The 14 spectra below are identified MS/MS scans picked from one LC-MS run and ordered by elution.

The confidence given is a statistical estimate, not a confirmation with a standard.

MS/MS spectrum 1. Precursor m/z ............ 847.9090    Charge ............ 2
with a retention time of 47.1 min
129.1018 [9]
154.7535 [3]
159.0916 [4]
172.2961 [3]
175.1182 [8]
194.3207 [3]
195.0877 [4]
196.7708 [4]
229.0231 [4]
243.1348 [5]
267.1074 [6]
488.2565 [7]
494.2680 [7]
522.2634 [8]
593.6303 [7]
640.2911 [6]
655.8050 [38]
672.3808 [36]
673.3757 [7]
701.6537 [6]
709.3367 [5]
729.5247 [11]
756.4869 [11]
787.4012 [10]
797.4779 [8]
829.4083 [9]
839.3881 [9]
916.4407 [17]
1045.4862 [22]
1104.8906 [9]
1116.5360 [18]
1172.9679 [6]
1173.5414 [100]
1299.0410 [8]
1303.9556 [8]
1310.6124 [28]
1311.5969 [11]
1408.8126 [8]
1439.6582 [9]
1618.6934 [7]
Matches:
#1 AAIEHGAEEDAINQAR (confident, 99%)
Chemical formula: C69H111N23O27
Taxon: Mytilus edulis
Identified fragments:
| m/z | ion |
|---|---|
| 175.1182 | y1 |
| 195.0877 | int HG |
| 243.1348 | int IE |
| 267.1074 | int EH |
| 488.2565 | y4 |
| 494.2680 | a5 |
| 522.2634 | b5 |
| 655.8050 | y12^2 |
| 672.3808 | y6 |
| 787.4012 | y7 |
| 839.3881 | prec-NH3^2 |
| 916.4407 | y8 |
| 1045.4862 | y9 |
| 1116.5360 | y10 |
| 1173.5414 | y11 |
| 1310.6124 | y12 |
| 1439.6582 | y13 |

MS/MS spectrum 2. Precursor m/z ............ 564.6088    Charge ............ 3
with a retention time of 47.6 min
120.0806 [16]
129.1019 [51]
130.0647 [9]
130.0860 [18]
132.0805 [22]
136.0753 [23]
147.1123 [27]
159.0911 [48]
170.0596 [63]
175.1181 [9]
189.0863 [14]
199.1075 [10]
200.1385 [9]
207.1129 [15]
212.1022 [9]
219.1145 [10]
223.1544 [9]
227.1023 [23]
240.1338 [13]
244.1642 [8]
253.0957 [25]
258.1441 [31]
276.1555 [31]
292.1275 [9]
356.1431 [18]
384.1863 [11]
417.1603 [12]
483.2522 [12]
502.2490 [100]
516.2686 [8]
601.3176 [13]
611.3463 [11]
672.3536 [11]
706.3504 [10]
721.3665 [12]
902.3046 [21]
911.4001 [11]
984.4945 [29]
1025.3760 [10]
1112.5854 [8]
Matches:
#1 WM[Oxidation]M[Oxidation]VKPNTAVPEEK (confident, 99%)
Chemical formula: C74H118N18O23S2
Taxon: Mytilus edulis
Identified fragments:
| m/z | ion |
|---|---|
| 129.1019 | y1-H2O |
| 130.0860 | y1-NH3 |
| 147.1123 | y1 |
| 159.0911 | imm. W |
| 258.1441 | y2-H2O |
| 276.1555 | y2 |
| 356.1431 | int PEE |
| 384.1863 | int PNTA |
| 417.1603 | b3-CH4SO |
| 483.2522 | int PNTAV |
| 502.2490 | y4 |
| 601.3176 | y5 |
| 672.3536 | y6 |
| 984.4945 | y9 |
| 1112.5854 | y10 |

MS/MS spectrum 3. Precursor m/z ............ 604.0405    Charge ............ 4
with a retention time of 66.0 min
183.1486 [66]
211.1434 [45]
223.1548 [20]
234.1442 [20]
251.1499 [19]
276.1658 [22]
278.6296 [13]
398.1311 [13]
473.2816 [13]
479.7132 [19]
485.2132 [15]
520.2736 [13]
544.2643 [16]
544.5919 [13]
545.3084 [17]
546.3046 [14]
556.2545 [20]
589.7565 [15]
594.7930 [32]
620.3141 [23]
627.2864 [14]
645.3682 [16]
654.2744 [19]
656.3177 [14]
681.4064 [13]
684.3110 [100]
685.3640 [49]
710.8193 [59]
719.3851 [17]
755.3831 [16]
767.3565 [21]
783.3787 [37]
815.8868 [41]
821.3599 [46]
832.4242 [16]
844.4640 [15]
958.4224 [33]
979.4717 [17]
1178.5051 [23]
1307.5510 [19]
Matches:
#1 HIM[Oxidation]SAAGVPIIEGYHGEDQSASK (confident, 99%)
Chemical formula: C103H161N29O36S
Taxon: Mytilus edulis
Identified fragments:
| m/z | ion |
|---|---|
| 183.1486 | int PI-CO |
| 211.1434 | int PI |
| 223.1548 | a2 |
| 234.1442 | y2 |
| 251.1499 | b2 |
| 278.6296 | b5^2 |
| 479.7132 | y9^2 |
| 485.2132 | b4 |
| 520.2736 | y5 |
| 544.2643 | y15^3 |
| 556.2545 | b5 |
| 589.7565 | y11^2 |
| 620.3141 | b7-CH4SO |
| 627.2864 | b6 |
| 654.2744 | y12^2 |
| 656.3177 | a7 |
| 684.3110 | b7 |
| 710.8193 | y13^2 |
| 719.3851 | b8-CH4SO |
| 755.3831 | a8 |
| 767.3565 | y14^2 |
| 783.3787 | b8 |
| 815.8868 | y15^2 |
| 821.3599 | y8 |
| 958.4224 | y9 |
| 1178.5051 | y11 |
| 1307.5510 | y12 |

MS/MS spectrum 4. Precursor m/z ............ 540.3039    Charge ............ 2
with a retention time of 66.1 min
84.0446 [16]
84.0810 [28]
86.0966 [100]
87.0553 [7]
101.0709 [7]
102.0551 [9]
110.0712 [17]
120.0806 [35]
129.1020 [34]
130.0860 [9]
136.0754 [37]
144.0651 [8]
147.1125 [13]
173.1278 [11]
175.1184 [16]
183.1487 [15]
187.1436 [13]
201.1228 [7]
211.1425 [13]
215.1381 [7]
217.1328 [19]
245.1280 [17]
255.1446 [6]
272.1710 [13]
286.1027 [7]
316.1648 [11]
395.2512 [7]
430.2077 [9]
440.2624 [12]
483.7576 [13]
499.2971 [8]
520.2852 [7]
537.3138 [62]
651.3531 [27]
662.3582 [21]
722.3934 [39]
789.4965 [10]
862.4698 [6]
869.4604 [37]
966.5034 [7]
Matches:
#1 LPFANPPAPR (confident, 99%)
Chemical formula: C51H78N14O12
Taxon: Mytilus edulis
Identified fragments:
| m/z | ion |
|---|---|
| 86.0966 | imm. L/I |
| 87.0553 | imm. N |
| 120.0806 | imm. F |
| 175.1184 | y1 |
| 183.1487 | a2 |
| 211.1425 | b2 |
| 217.1328 | int PF-CO |
| 245.1280 | int PF |
| 255.1446 | y2-NH3 |
| 272.1710 | y2 |
| 316.1648 | int PFA |
| 430.2077 | int PFAN |
| 440.2624 | y4 |
| 483.7576 | y9^2 |
| 520.2852 | y5-NH3 |
| 537.3138 | y5 |
| 651.3531 | y6 |
| 722.3934 | y7 |
| 869.4604 | y8 |
| 966.5034 | y9 |

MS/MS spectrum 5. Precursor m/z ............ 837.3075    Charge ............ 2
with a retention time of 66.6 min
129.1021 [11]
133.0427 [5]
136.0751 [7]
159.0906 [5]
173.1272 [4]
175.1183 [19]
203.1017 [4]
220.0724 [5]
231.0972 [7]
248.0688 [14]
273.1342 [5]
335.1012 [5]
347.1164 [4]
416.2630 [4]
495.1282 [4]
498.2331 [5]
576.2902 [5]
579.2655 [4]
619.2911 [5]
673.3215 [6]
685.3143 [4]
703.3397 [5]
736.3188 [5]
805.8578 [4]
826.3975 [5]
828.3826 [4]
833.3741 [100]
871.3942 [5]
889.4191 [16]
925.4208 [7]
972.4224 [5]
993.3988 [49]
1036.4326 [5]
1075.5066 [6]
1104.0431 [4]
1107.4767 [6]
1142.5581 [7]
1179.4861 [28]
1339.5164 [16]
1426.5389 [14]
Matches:
#1 C[Carbamidomethyl]SSC[Carbamidomethyl]WC[Carbamidomethyl]PC[Carbamidomethyl]C[Carbamidomethyl]LQR (confident, 99%)
Chemical formula: C64H100N22O21S5
Taxon: Mytilus edulis
Identified fragments:
| m/z | ion |
|---|---|
| 133.0427 | a1 |
| 159.0906 | imm. W |
| 175.1183 | y1 |
| 220.0724 | a2 |
| 248.0688 | b2 |
| 335.1012 | b3 |
| 347.1164 | int C[Carbamidomethyl]W |
| 416.2630 | y3 |
| 495.1282 | b4 |
| 576.2902 | y4 |
| 736.3188 | y5 |
| 833.3741 | y6 |
| 993.3988 | y7 |
| 1179.4861 | y8 |
| 1339.5164 | y9 |
| 1426.5389 | y10 |

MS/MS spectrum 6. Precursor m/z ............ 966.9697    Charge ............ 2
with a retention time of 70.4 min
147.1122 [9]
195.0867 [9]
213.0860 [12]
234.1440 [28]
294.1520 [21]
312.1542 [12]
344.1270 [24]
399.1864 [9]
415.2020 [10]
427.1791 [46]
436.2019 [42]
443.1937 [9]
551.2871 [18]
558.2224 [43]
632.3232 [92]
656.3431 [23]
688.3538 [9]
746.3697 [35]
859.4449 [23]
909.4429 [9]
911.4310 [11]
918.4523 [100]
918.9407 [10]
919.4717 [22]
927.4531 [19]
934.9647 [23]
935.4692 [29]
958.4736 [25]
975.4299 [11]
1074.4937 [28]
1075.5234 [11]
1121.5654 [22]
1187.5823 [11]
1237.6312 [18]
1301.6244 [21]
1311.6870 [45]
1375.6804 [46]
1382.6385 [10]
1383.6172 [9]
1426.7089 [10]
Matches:
#1 VGHGSLNM[Oxidation]YVLNPVSDSK (fairly confident, 90%)
Chemical formula: C83H133N23O28S
Taxon: Mytilus edulis
Identified fragments:
| m/z | ion |
|---|---|
| 147.1122 | y1 |
| 195.0867 | int GH |
| 234.1440 | y2 |
| 294.1520 | b3 |
| 399.1864 | int PVSD |
| 436.2019 | y4 |
| 551.2871 | b6 |
| 632.3232 | y6 |
| 746.3697 | y7 |
| 859.4449 | y8 |
| 911.4310 | b9-CH4SO |
| 958.4736 | prec-NH3^2 |
| 975.4299 | b9 |
| 1074.4937 | b10 |
| 1121.5654 | y10 |
| 1187.5823 | b11 |
| 1237.6312 | b12-CH4SO |
| 1301.6244 | b12 |
| 1382.6385 | y12 |

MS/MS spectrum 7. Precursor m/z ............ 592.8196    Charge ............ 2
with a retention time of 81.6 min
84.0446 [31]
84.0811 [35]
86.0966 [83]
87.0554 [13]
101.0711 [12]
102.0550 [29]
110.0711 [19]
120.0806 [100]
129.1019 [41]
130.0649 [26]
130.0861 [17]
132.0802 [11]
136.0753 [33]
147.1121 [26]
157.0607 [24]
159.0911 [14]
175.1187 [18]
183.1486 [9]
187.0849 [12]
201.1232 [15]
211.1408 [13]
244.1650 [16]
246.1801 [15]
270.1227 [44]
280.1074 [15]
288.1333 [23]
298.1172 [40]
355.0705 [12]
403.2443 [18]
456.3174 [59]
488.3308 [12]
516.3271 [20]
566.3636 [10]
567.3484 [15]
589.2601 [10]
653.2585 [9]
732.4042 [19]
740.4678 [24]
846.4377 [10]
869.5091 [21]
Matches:
#1 EWEGVQPLVK (confident, 99%)
Chemical formula: C55H85N13O16
Taxon: Mytilus edulis
Identified fragments:
| m/z | ion |
|---|---|
| 84.0446 | imm. E-H2O |
| 84.0811 | imm. K-NH3 |
| 86.0966 | imm. L/I |
| 101.0711 | imm. Q |
| 102.0550 | a1 |
| 129.1019 | y1-H2O |
| 130.0861 | y1-NH3 |
| 147.1121 | y1 |
| 159.0911 | imm. W |
| 246.1801 | y2 |
| 288.1333 | a2 |
| 298.1172 | b2-H2O |
| 456.3174 | y4 |
| 567.3484 | y5-NH3 |
| 740.4678 | y7 |
| 869.5091 | y8 |

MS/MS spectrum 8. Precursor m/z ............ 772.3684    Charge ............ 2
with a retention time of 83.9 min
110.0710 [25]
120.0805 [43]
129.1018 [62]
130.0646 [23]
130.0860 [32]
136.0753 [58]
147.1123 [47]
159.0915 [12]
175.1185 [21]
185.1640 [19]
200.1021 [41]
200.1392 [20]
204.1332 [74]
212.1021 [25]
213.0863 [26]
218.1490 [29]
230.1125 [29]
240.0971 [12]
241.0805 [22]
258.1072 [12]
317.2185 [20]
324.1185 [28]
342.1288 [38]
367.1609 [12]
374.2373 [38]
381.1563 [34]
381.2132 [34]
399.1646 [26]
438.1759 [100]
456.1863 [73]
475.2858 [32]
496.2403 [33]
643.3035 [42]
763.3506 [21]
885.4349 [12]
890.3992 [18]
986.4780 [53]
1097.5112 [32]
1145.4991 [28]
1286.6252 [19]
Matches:
#1 QETAQTEIFDYAK (confident, 99%)
Chemical formula: C68H102N16O25
Taxon: Mytilus edulis
Identified fragments:
| m/z | ion |
|---|---|
| 120.0805 | imm. F |
| 129.1018 | y1-H2O |
| 130.0860 | y1-NH3 |
| 136.0753 | imm. Y |
| 147.1123 | y1 |
| 200.1021 | int AQ |
| 200.1392 | y2-H2O |
| 218.1490 | y2 |
| 230.1125 | a2 |
| 240.0971 | b2-H2O |
| 241.0805 | b2-NH3 |
| 258.1072 | b2 |
| 342.1288 | b3-NH3 |
| 381.2132 | y3 |
| 496.2403 | y4 |
| 643.3035 | y5 |
| 763.3506 | prec-H2O^2 |
| 885.4349 | y7 |
| 986.4780 | y8 |
| 1097.5112 | y9-NH3 |
| 1145.4991 | b10-H2O |
| 1286.6252 | y11 |

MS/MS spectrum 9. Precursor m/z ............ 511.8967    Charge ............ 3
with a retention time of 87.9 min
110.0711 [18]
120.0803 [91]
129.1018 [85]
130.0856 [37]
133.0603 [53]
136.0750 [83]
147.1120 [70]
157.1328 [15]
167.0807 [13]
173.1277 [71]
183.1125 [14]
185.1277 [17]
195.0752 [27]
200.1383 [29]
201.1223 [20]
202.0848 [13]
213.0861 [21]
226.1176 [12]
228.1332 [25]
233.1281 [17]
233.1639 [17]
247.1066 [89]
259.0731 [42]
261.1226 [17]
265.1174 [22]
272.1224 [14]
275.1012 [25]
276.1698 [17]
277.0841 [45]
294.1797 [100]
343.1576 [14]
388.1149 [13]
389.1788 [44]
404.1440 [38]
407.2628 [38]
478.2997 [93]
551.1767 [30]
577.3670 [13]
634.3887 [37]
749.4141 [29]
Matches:
#1 EYEM[Oxidation]ESDGVALFK (confident, 99%)
Chemical formula: C67H100N14O25S
Taxon: Mytilus edulis
Identified fragments:
| m/z | ion |
|---|---|
| 120.0803 | imm. F |
| 129.1018 | y1-H2O |
| 130.0856 | y1-NH3 |
| 136.0750 | imm. Y |
| 147.1120 | y1 |
| 157.1328 | int AL-CO |
| 185.1277 | int AL |
| 228.1332 | int GVA |
| 259.0731 | int EM[Oxidation]-H2O |
| 265.1174 | a2 |
| 272.1224 | int DGV |
| 275.1012 | b2-H2O |
| 276.1698 | y2-H2O |
| 277.0841 | int EM[Oxidation] |
| 294.1797 | y2 |
| 343.1576 | int DGVA |
| 404.1440 | b3-H2O |
| 407.2628 | y3 |
| 478.2997 | y4 |
| 551.1767 | b4-H2O |
| 577.3670 | y5 |
| 634.3887 | y6 |
| 749.4141 | y7 |

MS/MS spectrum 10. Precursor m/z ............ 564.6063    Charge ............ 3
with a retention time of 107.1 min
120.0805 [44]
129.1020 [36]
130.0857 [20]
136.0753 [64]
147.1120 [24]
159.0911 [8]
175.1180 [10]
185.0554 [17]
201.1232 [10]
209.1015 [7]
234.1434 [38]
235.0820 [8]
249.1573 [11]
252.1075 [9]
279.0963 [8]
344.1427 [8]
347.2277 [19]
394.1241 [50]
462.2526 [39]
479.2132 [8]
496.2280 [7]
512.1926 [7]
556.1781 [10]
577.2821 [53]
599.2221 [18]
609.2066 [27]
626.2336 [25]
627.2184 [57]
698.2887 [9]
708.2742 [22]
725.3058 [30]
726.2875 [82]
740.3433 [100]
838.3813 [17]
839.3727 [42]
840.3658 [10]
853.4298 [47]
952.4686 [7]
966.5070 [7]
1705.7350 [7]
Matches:
#1 DNGMHAVIIYDDLSK via the M+1 peak (fairly confident, 90%)
Chemical formula: C73H115N19O25S
Identified fragments:
| m/z | ion |
|---|---|
| 129.1020 | y1-H2O |
| 130.0857 | y1-NH3 |
| 136.0753 | imm. Y |
| 147.1120 | y1 |
| 201.1232 | int LS |
| 209.1015 | int HA |
| 234.1434 | y2 |
| 279.0963 | int YD |
| 344.1427 | int DDL |
| 347.2277 | y3 |
| 394.1241 | int YDD |
| 462.2526 | y4 |
| 577.2821 | y5 |
| 609.2066 | b6-NH3 |
| 626.2336 | b6 |
| 708.2742 | b7-NH3 |
| 725.3058 | b7 |
| 740.3433 | y6 |
| 838.3813 | b8 |
| 853.4298 | y7 |
| 966.5070 | y8 |

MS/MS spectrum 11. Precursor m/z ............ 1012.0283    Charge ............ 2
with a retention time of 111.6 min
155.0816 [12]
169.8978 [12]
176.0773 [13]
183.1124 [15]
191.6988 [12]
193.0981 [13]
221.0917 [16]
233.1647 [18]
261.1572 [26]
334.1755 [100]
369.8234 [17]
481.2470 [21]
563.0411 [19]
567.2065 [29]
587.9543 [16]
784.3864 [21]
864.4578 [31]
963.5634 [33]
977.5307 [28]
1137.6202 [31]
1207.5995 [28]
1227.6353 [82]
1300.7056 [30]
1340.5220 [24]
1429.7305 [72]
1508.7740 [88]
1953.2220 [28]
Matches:
#1 GYIFIEYSSPVHALEAVK (fairly confident, 90%)
Chemical formula: C96H143N21O27
Identified fragments:
| m/z | ion |
|---|---|
| 193.0981 | a2 |
| 221.0917 | b2 |
| 334.1755 | b3 |
| 481.2470 | b4 |
| 963.5634 | y9 |
| 1137.6202 | y11 |
| 1300.7056 | y12 |
| 1429.7305 | y13 |

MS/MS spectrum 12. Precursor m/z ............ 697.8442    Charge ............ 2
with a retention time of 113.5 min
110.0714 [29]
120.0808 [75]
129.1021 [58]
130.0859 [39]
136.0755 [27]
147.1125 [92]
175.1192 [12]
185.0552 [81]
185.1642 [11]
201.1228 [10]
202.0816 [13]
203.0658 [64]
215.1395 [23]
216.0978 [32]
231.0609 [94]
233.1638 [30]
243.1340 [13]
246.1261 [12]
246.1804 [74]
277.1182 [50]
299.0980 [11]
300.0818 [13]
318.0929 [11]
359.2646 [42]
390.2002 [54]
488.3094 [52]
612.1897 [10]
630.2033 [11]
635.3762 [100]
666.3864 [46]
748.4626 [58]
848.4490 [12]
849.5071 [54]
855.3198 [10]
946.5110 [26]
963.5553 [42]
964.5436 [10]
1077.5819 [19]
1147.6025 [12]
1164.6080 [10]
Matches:
#1 DDSNNTLFEIVK (confident, 99%)
Chemical formula: C60H95N15O23
Taxon: Mytilus edulis
Identified fragments:
| m/z | ion |
|---|---|
| 120.0808 | imm. F |
| 129.1021 | y1-H2O |
| 130.0859 | y1-NH3 |
| 147.1125 | y1 |
| 202.0816 | int SN |
| 203.0658 | a2 |
| 215.1395 | int TL |
| 216.0978 | int NT |
| 231.0609 | b2 |
| 243.1340 | int EI |
| 246.1804 | y2 |
| 277.1182 | int FE |
| 300.0818 | b3-H2O |
| 318.0929 | b3 |
| 359.2646 | y3 |
| 390.2002 | int LFE |
| 488.3094 | y4 |
| 630.2033 | b6-NH3 |
| 635.3762 | y5 |
| 748.4626 | y6 |
| 849.5071 | y7 |
| 963.5553 | y8 |
| 1077.5819 | y9 |
| 1147.6025 | y10-NH3 |

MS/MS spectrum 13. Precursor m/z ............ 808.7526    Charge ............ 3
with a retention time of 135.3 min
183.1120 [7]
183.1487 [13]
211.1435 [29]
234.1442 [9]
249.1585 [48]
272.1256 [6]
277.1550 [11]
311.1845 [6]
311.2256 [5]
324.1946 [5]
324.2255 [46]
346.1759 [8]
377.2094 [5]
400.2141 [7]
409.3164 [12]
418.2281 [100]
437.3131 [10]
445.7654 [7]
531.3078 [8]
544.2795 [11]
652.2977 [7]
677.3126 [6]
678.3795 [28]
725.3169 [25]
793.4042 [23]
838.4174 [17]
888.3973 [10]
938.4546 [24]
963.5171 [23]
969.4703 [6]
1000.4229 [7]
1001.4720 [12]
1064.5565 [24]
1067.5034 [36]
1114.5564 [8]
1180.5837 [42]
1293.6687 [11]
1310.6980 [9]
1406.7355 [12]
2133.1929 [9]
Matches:
#1 LYSVSEAHNIFVTGLDFLPSSK (fairly confident, 90%)
Chemical formula: C112H170N26O34
Taxon: Mytilus edulis
Identified fragments:
| m/z | ion |
|---|---|
| 234.1442 | y2 |
| 249.1585 | a2 |
| 272.1256 | int PSS |
| 277.1550 | b2 |
| 346.1759 | b3-H2O |
| 400.2141 | y4-H2O |
| 418.2281 | y4 |
| 531.3078 | y5 |
| 678.3795 | y6 |
| 793.4042 | y7 |
| 938.4546 | b17-H2O^2 |
| 963.5171 | y9 |
| 1001.4720 | b9 |
| 1064.5565 | y10 |
| 1114.5564 | b10 |
| 1293.6687 | y12-NH3 |
| 1310.6980 | y12 |
| 1406.7355 | y13-NH3 |
Probable second peptide in the scan: LPLIIEFTQESAQK (2+), giving b2 211.1435, b3 324.2255, b4 437.3131, y9 1067.5034, y10 1180.5837

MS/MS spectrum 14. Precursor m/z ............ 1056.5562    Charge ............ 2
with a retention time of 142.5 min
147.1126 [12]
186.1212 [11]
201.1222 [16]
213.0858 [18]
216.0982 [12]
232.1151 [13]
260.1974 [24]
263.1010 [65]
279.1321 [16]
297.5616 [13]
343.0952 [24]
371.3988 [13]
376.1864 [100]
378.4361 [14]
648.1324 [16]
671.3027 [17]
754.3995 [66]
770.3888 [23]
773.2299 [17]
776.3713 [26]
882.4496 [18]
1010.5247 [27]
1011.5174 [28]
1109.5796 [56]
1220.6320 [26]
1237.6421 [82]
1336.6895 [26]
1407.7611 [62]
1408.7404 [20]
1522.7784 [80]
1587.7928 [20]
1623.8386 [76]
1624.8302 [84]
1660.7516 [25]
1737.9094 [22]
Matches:
#1 FDIITDAVQVQQHLEDLK (confident, 99%)
Chemical formula: C94H150N24O31
Taxon: Mytilus edulis
Identified fragments:
| m/z | ion |
|---|---|
| 147.1126 | y1 |
| 260.1974 | y2 |
| 263.1010 | b2 |
| 376.1864 | b3 |
| 754.3995 | y6 |
| 776.3713 | b7 |
| 1010.5247 | y8 |
| 1109.5796 | y9 |
| 1220.6320 | y10-NH3 |
| 1237.6421 | y10 |
| 1407.7611 | y12 |
| 1522.7784 | y13 |
| 1623.8386 | y14 |
| 1624.8302 | y14 iso1 |
| 1737.9094 | b15 |

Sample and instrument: The origin of the sample is Mytilus edulis. Sample details: material: digestive gland mitochondria; extract: phosphoprotein enrichment; treatment: hypoxia-reoxygenation (10 min anoxia, 15 min reoxygenation). Protease: trypsin. Acquired on Q Exactive.